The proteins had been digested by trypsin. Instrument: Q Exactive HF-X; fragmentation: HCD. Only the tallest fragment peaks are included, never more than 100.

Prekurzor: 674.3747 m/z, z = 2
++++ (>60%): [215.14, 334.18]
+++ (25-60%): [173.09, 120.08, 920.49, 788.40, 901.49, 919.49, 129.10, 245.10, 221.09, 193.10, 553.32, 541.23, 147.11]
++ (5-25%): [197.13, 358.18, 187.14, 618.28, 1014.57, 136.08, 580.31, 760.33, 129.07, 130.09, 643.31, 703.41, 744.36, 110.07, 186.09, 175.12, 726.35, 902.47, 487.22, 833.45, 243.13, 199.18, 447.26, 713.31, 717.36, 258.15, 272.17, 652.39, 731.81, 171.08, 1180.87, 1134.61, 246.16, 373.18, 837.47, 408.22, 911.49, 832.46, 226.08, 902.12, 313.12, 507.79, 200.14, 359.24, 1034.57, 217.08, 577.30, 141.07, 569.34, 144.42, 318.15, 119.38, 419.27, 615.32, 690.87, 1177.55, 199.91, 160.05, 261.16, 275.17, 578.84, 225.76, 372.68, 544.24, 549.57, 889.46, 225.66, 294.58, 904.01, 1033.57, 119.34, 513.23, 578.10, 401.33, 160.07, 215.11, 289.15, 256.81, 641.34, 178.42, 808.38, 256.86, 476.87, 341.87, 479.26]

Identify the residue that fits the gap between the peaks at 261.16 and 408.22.
The two peaks differ by 147.06; this matches phenylalanine (F), residue mass 147.07.

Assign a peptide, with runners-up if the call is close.
GYLLIAHTAFNK
Probability: 99%

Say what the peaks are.
147.11 is y1 | 261.16 is y2 | 408.22 is y3 | 479.26 is y4 | 580.31 is y5 | 717.36 is y6 | 788.40 is y7 | 901.49 is y8 | 1014.57 is y9 | 507.79 is y9++ | 221.09 is b2 | 334.18 is b3 | 447.26 is b4 | 129.10 is y1-H2O | 130.09 is y1-NH3 | 193.10 is a2 | 419.27 is a4 | 110.07 is immonium H | 120.08 is immonium F | 136.08 is immonium Y

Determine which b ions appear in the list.
b2, b3 and b4.